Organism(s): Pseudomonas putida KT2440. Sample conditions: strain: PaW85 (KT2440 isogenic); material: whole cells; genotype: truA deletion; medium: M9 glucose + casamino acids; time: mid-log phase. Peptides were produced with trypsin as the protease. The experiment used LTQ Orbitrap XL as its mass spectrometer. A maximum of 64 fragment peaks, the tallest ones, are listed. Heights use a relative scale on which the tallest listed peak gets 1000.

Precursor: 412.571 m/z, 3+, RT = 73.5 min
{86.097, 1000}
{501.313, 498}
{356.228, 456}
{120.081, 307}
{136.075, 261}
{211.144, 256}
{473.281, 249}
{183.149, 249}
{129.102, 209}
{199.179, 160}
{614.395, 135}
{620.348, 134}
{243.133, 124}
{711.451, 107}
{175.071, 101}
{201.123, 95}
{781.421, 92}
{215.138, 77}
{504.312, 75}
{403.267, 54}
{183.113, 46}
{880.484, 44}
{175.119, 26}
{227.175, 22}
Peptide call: ILEVNYTAGKK - near certain, 99%
Formula: C56H94N14O17
Theoretical neutral mass: 1234.6921 Da
Matched intensity: 40%
Bonds covered: 5 of 10
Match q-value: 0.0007
Source protein: Uncharacterized protein (PP_3699, Q88GM2)
Location: 226-236
Neutral mass: 1234.691 Da
Residues the ladder does not order: N5-Y6, A8-K11
Peaks accounted for: 86.097 is Imm-L/I; 136.075 is Imm-Y; 129.102 is y1-H2O; 199.179 is a2; 781.421 is y7; 504.312 is y5; 403.267 is y4; 880.484 is y8; 227.175 is b2